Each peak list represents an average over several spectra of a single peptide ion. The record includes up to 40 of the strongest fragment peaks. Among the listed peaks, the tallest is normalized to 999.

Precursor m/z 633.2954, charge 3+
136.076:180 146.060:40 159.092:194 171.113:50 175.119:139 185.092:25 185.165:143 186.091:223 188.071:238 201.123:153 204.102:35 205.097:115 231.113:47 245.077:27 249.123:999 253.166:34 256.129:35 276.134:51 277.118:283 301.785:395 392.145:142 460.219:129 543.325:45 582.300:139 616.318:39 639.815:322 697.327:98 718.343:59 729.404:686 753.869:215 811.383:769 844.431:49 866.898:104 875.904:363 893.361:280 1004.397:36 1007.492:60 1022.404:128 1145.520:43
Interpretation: FEDLDDRYDLRPSAW, probability 0.99
PTMs: none
Molecular formula: C85H120N22O28
Calculated mass: 1896.8642 Da
Share of listed intensity explained: 71%
Protein match: Glucans biosynthesis protein G (mdoG, P33136)
Residues whose order the peaks leave open: P12-S13
Peak annotations:
205.097  y1
276.134  y2
460.219  y4
616.318  y5
729.404  y6
844.431  y7
1007.492  y8
582.300  y9^2
639.815  y10^2
697.327  y11^2
753.869  y12^2
811.383  y13^2
875.904  y14^2
277.118  b2
392.145  b3
866.898  y14-H2O^2
249.123  a2
185.092  internal-PS
245.077  internal-ED
256.129  internal-PSA
136.076  Imm-Y
159.092  Imm-W

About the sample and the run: Taxon: Escherichia coli. Fragment ions were generated by HCD.